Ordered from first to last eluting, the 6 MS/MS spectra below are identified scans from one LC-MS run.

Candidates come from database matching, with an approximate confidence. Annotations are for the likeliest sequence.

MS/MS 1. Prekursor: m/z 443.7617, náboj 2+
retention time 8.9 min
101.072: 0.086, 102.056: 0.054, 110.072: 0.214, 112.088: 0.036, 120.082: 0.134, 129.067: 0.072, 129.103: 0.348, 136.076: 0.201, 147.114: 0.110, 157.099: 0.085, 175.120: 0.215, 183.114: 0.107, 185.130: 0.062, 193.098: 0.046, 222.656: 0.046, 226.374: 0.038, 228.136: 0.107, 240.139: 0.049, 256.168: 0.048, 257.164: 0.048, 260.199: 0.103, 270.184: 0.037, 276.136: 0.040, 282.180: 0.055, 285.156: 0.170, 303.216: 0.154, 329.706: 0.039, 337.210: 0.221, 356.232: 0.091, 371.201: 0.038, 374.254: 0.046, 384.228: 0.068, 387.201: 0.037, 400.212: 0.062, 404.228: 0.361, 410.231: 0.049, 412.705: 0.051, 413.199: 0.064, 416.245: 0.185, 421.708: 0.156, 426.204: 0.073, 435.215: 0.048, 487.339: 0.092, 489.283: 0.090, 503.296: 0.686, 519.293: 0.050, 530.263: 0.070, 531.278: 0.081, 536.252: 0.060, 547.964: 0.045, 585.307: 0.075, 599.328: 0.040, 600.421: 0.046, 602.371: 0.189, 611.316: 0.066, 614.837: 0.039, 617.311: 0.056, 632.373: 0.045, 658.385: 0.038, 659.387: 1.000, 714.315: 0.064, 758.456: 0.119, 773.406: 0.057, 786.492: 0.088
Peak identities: a2 101.072, imm R-NH3 112.088, b2 129.067, y1 175.120, b3 228.136, internal VGV 256.168, a4 257.164, b4 285.156, a5 356.232, b5 384.228, y4-NH3 387.201, y4 404.228, y5 503.296, y6 602.371, y7 659.387, y8 758.456
Proposed peptide: GAVGVVGTAR (very strong)
Modifications: none
Monoisotopic mass: 885.5032 Da
Cleavages seen: 6 of 9
Source protein: DUF5132 domain-containing protein (DEACI_1039, A0A8S0XAW0)
Probably co-isolated: VGELIAKR (2+), giving b2 157.099, y2 303.216, y3 374.254, y4 487.339, y5 600.421, y7 786.492

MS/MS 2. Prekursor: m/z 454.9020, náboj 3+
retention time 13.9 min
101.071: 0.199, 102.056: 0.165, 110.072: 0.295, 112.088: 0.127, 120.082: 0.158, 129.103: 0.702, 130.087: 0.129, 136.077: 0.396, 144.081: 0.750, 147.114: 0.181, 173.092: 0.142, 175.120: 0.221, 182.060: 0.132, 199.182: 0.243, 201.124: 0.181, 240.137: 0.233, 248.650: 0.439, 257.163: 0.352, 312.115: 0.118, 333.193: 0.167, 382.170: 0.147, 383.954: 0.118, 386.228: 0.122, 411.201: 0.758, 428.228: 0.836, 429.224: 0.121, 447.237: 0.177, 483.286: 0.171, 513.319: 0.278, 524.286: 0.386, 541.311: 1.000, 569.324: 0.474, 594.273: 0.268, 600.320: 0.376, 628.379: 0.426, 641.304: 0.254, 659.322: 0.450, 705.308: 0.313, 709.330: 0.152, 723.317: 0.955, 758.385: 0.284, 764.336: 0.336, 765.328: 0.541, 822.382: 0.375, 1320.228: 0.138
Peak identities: imm Q 101.071, imm E 102.056, y1-H2O 129.103, y1-NH3 130.087, y1 147.114, y2 333.193, b4-NH3 411.201, b4 428.228, y3-H2O 429.224, y3 447.237, a5 513.319, b5-NH3 524.286, b5 541.311, y4 594.273, y5-CH4SO 659.322, y5-H2O 705.308, y5 723.317, y6-CH4SO 758.385, y6 822.382
Proposed peptide: KGQNIVEM(ox)NWK (very strong)
Modifications: oxidation on M8
Monoisotopic mass: 1361.6762 Da
Cleavages seen: 7 of 10
Source protein: Pyruvate:ferredoxin oxidoreductase (DEACI_1060, A0A8S0XVN2)

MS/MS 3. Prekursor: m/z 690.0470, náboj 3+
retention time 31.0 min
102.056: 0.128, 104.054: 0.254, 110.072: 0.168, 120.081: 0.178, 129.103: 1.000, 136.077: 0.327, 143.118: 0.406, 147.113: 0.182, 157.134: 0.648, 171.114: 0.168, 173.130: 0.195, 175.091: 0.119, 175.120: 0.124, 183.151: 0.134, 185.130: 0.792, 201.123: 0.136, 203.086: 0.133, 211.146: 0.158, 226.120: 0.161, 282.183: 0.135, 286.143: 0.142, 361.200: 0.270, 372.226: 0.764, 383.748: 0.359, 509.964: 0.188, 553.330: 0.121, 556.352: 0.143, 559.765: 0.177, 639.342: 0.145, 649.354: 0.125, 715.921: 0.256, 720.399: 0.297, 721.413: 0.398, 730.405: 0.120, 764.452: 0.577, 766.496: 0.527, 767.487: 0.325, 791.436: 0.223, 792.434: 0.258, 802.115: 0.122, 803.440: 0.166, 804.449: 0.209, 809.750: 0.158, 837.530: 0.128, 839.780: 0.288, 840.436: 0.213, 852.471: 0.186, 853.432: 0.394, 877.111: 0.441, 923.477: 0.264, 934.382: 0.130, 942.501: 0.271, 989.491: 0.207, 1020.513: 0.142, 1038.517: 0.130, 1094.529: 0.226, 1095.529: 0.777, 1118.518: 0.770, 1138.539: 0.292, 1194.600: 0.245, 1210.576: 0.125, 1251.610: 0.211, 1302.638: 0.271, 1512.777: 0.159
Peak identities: imm E 102.056, imm F 120.081, y1-H2O 129.103, y1 147.113, a2 157.134, b2 185.130, internal IAP 282.183, internal GRF 361.200, y3 372.226, y7 2+ 383.748, y5 556.352, b10 2+ 559.765, y7 766.496, y8 837.530, b16-NH3 2+ 840.436, y17 2+ 942.501, b10 1118.518, b12 1302.638, b14 1512.777
Proposed peptide: AIDEGRFAEEIAPLAIPQK (strong)
Modifications: none
Monoisotopic mass: 2067.1001 Da
Cleavages seen: 7 of 18
Source protein: Acetyl-CoA acetyltransferase (DEACI_1115, A0A8S0WEZ2)

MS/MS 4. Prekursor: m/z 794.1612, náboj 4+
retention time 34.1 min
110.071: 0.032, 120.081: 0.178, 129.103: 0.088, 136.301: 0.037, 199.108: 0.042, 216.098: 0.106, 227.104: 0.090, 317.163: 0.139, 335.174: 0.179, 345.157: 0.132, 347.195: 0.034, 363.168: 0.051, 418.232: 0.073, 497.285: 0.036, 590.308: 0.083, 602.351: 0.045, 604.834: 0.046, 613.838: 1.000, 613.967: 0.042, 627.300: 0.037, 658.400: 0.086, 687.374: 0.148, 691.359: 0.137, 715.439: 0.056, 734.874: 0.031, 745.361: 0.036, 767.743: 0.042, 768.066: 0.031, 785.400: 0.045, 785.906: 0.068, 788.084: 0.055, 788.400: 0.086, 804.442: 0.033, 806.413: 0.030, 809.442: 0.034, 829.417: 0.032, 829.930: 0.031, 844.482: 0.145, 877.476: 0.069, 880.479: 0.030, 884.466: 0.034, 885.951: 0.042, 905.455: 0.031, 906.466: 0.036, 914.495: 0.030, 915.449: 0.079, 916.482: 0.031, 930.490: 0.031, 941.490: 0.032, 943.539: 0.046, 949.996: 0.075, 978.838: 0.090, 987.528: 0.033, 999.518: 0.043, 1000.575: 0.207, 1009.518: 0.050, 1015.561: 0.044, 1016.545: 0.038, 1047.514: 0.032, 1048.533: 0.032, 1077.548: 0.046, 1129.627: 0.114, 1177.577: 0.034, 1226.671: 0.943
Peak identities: y5 590.308, y6 691.359, y7 804.442, b16 2+ 829.417, b17 2+ 885.951, y8-H2O 914.495, b9 915.449, b18-NH3 2+ 941.490, b18 2+ 949.996, y17 2+ 987.528, b19 2+ 999.518, y9 1047.514
Proposed peptide: GKVGEISEDPSTKDLTLQVEDQLTGNIMR (strong)
Modifications: none
Monoisotopic mass: 3172.5922 Da
Cleavages seen: 10 of 28
Source protein: CoB--CoM heterodisulfide reductase iron-sulfur subunit A 2 (DEACI_0456, A0A8S0XUX4)
Probably co-isolated: AGSFPEGVELAIAEAK (2+), giving b3 216.098, y3 347.195, b4 363.168, y4 418.232, y6 602.351, y7 715.439, y8 844.482, y10 1000.575, y12 1226.671

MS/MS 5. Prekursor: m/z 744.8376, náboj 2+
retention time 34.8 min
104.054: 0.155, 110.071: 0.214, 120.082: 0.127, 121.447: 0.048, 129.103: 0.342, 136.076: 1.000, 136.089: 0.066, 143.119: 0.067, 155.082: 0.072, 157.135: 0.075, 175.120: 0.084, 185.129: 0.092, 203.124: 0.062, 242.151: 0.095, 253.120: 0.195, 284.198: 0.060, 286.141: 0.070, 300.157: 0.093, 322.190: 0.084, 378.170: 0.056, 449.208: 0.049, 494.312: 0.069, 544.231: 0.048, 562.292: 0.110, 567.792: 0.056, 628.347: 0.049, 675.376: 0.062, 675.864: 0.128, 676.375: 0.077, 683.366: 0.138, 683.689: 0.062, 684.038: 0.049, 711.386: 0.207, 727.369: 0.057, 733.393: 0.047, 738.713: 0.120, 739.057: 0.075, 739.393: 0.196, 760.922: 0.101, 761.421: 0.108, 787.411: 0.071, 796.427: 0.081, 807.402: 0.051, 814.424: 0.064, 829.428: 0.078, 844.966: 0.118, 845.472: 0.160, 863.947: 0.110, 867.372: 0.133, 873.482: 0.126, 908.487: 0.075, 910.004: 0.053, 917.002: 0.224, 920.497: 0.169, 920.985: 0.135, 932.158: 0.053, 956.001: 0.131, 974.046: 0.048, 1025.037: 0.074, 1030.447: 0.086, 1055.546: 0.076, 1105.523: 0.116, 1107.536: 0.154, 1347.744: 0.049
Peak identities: imm M 104.054, imm Y 136.076, a2 157.135, b2 185.129, y2 253.120, b3 300.157, internal DYV 378.170, internal ADYV 449.208, b5 562.292, b6 675.376, b10 1105.523
Proposed peptide: LADYVLGEEDMYA (very strong)
Modifications: none
Monoisotopic mass: 1487.6490 Da
Cleavages seen: 6 of 12
Source protein: Flagellar biosynthesis protein FlhF (DEACI_0254, A0A8S0WHW0)

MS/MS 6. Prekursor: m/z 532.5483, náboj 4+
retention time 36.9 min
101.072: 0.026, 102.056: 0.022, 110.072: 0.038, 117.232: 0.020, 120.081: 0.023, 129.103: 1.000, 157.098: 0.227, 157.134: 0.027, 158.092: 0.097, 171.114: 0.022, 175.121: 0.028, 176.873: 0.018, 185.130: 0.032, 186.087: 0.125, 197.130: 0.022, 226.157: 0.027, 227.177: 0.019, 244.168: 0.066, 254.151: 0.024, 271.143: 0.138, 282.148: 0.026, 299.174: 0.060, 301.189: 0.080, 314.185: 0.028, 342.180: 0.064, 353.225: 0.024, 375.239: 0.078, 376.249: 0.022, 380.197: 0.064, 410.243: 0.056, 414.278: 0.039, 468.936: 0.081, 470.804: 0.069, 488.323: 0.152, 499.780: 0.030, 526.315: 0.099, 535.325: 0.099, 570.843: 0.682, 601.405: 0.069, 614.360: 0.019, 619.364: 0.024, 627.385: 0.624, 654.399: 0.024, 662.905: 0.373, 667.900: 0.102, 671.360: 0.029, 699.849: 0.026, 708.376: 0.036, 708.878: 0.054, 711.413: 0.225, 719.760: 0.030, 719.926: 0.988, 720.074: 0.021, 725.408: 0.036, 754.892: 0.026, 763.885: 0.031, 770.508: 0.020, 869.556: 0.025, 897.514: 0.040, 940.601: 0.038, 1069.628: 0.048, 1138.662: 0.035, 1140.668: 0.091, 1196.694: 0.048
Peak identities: imm Q 101.072, a1 102.056, imm H 110.072, y1-NH3 158.092, y1 175.121, y3 375.239, b3 380.197, y4 488.323, b9 2+ 499.780, y5 601.405, b12 2+ 671.360, b13 2+ 699.849, b14-H2O 2+ 754.892, b14 2+ 763.885
Proposed peptide: ELHPSIHLAVEDGQILVTR (strong)
Modifications: none
Monoisotopic mass: 2126.1484 Da
Cleavages seen: 8 of 18
Source protein: Large ribosomal subunit protein uL6 (rplF, A0A8S0XAN4)
Probably co-isolated: GVNALAEAVRVTLGPK (3+), giving b2 157.098, y2 244.168, b3 271.143, y3 301.189, b4 342.180, y4 414.278, y9 940.601

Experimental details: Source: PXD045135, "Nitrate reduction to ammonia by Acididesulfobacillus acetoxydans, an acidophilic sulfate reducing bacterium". The sample was obtained from Acididesulfobacillus acetoxydans. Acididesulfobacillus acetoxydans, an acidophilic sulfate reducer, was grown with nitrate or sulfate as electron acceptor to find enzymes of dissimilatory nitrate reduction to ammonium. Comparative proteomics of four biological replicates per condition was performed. Sample details: strain: DSM 29876; material: cells; medium: anoxic basal medium with glycerol and yeast extract; time: mid-exponential phase; treatment: sulfate as electron acceptor (20 mM sulfate). Proteolysis: trypsin. Fragmentation was carried out by HCD, with Orbitrap Exploris 480 as the instrument.